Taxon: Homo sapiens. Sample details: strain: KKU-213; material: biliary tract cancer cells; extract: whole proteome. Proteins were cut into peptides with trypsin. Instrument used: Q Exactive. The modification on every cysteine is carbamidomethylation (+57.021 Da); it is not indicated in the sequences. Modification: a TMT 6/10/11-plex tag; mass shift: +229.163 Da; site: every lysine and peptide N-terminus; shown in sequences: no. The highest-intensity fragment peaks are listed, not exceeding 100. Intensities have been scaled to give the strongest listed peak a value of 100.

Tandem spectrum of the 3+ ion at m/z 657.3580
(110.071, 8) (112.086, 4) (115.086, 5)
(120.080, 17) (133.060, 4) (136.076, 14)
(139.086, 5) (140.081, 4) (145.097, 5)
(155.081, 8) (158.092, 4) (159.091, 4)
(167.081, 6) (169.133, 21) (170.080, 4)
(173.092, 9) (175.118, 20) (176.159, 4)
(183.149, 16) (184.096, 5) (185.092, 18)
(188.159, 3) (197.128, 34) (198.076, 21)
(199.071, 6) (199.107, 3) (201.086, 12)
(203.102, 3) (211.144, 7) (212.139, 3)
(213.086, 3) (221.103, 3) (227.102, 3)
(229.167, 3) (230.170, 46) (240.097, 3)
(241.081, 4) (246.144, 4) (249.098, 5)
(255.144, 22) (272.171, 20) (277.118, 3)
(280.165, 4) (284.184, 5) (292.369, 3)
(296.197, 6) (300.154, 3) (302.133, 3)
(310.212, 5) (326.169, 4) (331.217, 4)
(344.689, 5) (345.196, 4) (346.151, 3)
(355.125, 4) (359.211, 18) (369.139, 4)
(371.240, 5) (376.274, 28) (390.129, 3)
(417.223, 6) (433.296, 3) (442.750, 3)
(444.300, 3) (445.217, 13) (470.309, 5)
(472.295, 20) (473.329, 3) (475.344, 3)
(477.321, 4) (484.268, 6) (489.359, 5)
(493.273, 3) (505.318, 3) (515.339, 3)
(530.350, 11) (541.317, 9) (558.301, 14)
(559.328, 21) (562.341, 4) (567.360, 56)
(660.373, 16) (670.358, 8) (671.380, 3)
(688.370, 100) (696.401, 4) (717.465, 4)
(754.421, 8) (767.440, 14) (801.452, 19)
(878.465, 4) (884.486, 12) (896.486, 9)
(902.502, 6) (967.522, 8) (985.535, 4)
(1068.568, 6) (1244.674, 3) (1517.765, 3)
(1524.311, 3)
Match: ELSEITTAEAEPVVPR (0.99)
Modifications: only the fixed ones | Precursor mass error: -2.5 ppm | Explained intensity: 65% | Cleavages seen: 15 of 15 | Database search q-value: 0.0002 | Protein: Hamartin (TSC1, Q92574) | Location: 485-500 | Order not fixed by the main ion series: none
Ions assigned: {"immonium R-NH3": 112.086, "int. TA-CO": 145.097, "int. TA-H2O": 155.081, "y1-NH3": 158.092, "int. PV-CO": 169.133, "int. TA": 173.092, "y1": 175.118, "int. TT-H2O": 185.092, "int. PV": 197.128, "int. EP-CO": 199.107, "int. AE": 201.086, "int. TT": 203.102, "int. EP": 227.102, "intact tag": 230.170, "y2-NH3": 255.144, "y2": 272.171, "y5 2+": 284.184, "int. PVV": 296.197, "int. TAE": 302.133, "int. EPV": 326.169, "a1": 331.217, "b1": 359.211, "y3": 371.240, "a2": 444.300, "y4": 470.309, "b2": 472.295, "y9 2+": 484.268, "b3-H2O": 541.317, "b3": 559.328, "y5": 567.360, "a4": 660.373, "b4-H2O": 670.358, "b4": 688.370, "y6": 696.401, "y7": 767.440, "b5": 801.452, "y8-H2O": 878.465, "b6-H2O": 884.486, "y8": 896.486, "b6": 902.502, "y9": 967.522, "b7-H2O": 985.535, "y10": 1068.568}